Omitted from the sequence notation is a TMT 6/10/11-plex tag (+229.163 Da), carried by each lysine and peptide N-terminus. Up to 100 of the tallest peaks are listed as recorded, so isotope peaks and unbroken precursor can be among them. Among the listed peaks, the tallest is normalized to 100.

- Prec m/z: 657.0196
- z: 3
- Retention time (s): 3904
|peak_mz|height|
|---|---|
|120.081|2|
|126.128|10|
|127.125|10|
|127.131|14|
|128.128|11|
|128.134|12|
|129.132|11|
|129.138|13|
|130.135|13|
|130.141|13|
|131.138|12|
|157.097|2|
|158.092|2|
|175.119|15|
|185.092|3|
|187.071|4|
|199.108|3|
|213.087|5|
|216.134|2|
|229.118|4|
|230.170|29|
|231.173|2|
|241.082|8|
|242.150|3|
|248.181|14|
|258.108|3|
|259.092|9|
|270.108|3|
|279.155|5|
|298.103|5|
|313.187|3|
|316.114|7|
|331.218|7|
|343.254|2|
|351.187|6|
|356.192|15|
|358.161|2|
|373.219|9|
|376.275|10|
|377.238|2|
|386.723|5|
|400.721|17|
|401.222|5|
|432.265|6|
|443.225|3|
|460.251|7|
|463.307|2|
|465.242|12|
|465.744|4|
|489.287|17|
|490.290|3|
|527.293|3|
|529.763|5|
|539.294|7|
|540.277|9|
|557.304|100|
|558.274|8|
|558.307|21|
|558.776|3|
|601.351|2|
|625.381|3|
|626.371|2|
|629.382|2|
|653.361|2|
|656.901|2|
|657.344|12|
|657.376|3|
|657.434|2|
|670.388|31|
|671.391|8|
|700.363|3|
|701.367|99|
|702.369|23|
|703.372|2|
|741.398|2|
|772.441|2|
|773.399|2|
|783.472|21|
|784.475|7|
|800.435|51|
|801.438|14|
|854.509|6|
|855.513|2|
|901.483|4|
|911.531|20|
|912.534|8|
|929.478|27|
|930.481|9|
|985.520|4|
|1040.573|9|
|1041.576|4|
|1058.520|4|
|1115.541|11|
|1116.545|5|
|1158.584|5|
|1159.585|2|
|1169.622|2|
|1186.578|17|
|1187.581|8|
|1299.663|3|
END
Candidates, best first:
1. TTGPDVEEGALLPSPTR, probability 0.99
Modified residues: only the fixed ones
Molecular formula: C82[13C]4H142N21[15N]O30
Precursor error: +0.1 ppm
Explained intensity: 85%
Cleavages seen: 14 of 16
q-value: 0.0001
Taxon: Drosophila melanogaster
Matched peaks:
126.128: reporter ion
127.125: reporter ion
127.131: reporter ion
128.128: reporter ion
128.134: reporter ion
129.132: reporter ion
129.138: reporter ion
130.135: reporter ion
130.141: reporter ion
131.138: reporter ion
157.097: PS-CO internal
158.092: y(1)-NH3
175.119: y(1)
185.092: PS internal
187.071: EG internal
199.108: PT internal
213.087: PD internal
229.118: VE internal
230.170: intact tag
231.173: intact tag 13C
241.082: EE-H2O internal
242.150: GAL internal
258.108: EGA internal
259.092: EE internal
270.108: GPD internal
279.155: y(5)²⁺
298.103: EEG-H2O internal
316.114: EEG internal
331.218: b(1)
356.192: y(3)-NH3
358.161: VEE internal
373.219: y(3)
432.265: b(2)
443.225: y(4)-NH3
460.251: y(4)
489.287: b(3)
490.290: b(3) 13C
539.294: y(5)-H2O
540.277: y(5)-NH3
557.304: y(5)
558.307: y(5) 13C
653.361: y(6)-NH3
670.388: y(6)
671.391: y(6) 13C
701.367: b(5)
702.369: b(5) 13C
703.372: b(5) 13C2
772.441: a(6)
783.472: y(7)
784.475: y(7) 13C
800.435: b(6)
801.438: b(6) 13C
854.509: y(8)
855.513: y(8) 13C
901.483: a(7)
911.531: y(9)
912.534: y(9) 13C
929.478: b(7)
930.481: b(7) 13C
1040.573: y(10)
1041.576: y(10) 13C
1058.520: b(8)
1115.541: b(9)
1116.545: b(9) 13C
1158.584: a(10)
1159.585: a(10) 13C
1169.622: y(11)
1186.578: b(10)
1187.581: b(10) 13C
1299.663: b(11)

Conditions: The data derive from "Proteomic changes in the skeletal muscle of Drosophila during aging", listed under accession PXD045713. Origin (species): Drosophila melanogaster. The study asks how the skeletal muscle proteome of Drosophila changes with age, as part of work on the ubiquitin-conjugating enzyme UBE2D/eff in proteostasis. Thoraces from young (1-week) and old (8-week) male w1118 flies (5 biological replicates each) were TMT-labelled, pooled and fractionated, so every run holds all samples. The sample: run type: fraction series; strain: w1118; material: thorax (skeletal muscle), male; mixed conditions: age 1 week and 8 weeks; fraction: 6. The digestion used trypsin. Peptides were fragmented with HCD and the spectra were recorded on Orbitrap Fusion.